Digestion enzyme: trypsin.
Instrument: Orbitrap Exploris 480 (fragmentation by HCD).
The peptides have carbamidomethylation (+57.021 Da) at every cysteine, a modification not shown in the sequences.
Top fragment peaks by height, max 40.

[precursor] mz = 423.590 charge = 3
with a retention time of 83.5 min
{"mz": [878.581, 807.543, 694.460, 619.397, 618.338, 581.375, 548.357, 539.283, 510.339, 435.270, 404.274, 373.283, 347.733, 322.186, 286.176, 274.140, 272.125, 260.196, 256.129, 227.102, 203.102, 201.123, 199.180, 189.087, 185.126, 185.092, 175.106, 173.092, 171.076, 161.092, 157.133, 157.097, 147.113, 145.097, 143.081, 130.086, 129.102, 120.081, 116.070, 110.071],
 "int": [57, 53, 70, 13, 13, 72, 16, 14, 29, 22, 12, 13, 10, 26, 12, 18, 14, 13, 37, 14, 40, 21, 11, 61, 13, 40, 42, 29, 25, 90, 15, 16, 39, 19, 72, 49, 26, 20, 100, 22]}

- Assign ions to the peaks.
  Imm-H (110.071); y1-H2O (129.102); y1-NH3 (130.086); internal TA-CO (145.097); y1 (147.113); internal AL-CO (157.133); a2 (161.092); b2-H2O (171.076); internal TA (173.092); internal TT-CO (175.106); internal TT-H2O (185.092); internal AL (185.126); b2 (189.087); internal TT (203.102); internal TTA-H2O (256.129); y2 (260.196); b3-H2O (272.125); internal TTA (274.140); internal TAL (286.176); internal IAH (322.186); y6++ (347.733); y3 (373.283); y7++ (404.274); internal LIAH (435.270); y4 (510.339); y5 (581.375); y6 (694.460); y7 (807.543); y8 (878.581)

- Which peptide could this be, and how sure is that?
  STTTALIAHILK - 99%

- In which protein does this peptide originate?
  UDP-N-acetylmuramoylalanine--D-glutamate ligase (murD, Q1ME31, Rhizobium johnstonii), residues 126 to 137; it is shared, with other genes numbering 1.